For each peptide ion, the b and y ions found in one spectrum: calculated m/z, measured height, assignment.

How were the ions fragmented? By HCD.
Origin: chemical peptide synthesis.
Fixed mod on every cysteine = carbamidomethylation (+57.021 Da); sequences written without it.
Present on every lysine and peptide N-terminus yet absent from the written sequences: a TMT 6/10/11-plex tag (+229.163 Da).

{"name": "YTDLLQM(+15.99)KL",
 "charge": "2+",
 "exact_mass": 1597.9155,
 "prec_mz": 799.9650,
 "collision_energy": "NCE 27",
 "data": [[393.234,30.0,"b1"],[489.360,10.0,"y2"],[494.281,10.0,"b2"],[609.308,100.0,"b3"],[636.395,10.0,"y3"],[722.392,20.0,"b4"],[734.418,50.0,"b8^2+"],[764.454,20.0,"y4"],[835.476,30.0,"b5"],[990.622,50.0,"y6"],[1105.649,10.0,"y7"],[1206.697,20.0,"y8"]]}

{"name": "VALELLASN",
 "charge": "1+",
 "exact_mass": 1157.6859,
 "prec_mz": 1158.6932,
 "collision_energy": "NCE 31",
 "data": [[329.239,17.0,"b1"],[400.276,25.0,"b2"],[513.360,25.0,"b3"],[642.402,93.0,"b4"],[755.486,100.0,"b5"],[868.570,83.0,"b6"],[939.608,52.0,"b7"],[1026.640,17.0,"b8"]]}

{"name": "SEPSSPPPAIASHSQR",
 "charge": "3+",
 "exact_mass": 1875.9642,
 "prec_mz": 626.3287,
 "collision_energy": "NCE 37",
 "data": [[175.119,5.0,"y1"],[264.138,3.0,"y4^2+"],[303.178,2.0,"y2"],[307.654,3.0,"y5^2+"],[317.202,5.0,"b1"],[343.172,3.0,"y6^2+"],[390.210,8.0,"y3"],[399.714,3.0,"y7^2+"],[435.233,2.0,"y8^2+"],[446.245,47.0,"b2"],[483.759,19.0,"y9^2+"],[527.268,7.0,"y4"],[532.286,55.0,"y10^2+"],[543.298,5.0,"b3"],[580.812,17.0,"y11^2+"],[614.300,17.0,"y5"],[630.330,23.0,"b4"],[685.338,31.0,"y6"],[716.371,5.0,"y14^2+"],[717.362,100.0,"b5"],[798.422,18.0,"y7"],[814.414,1.0,"b6"],[869.459,18.0,"y8"],[966.512,94.0,"y9"],[1063.564,53.0,"y10"],[1079.557,4.0,"b9"],[1160.617,4.0,"y11"]]}

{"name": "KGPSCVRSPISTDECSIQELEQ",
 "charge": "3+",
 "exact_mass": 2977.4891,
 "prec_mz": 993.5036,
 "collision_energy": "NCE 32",
 "data": [[147.076,19.5,"y1"],[276.119,9.8,"y2"],[294.218,2.4,"b1^2+"],[389.203,7.3,"y3"],[494.786,2.4,"b5^2+"],[518.246,2.4,"y4"],[544.320,2.4,"b6^2+"],[587.428,17.1,"b1"],[622.371,14.6,"b7^2+"],[644.450,4.9,"b2"],[646.304,4.9,"y5"],[665.887,7.3,"b8^2+"],[770.955,41.5,"b10^2+"],[814.471,12.2,"b11^2+"],[864.995,7.3,"b12^2+"],[922.509,90.3,"b13^2+"],[987.030,36.6,"b14^2+"],[1067.045,34.2,"b15^2+"],[1110.561,100.0,"b16^2+"],[1167.103,100.0,"b17^2+"],[1231.133,63.4,"b18^2+"],[1295.654,87.8,"b19^2+"],[1352.196,12.2,"b20^2+"],[1416.717,7.3,"b21^2+"]]}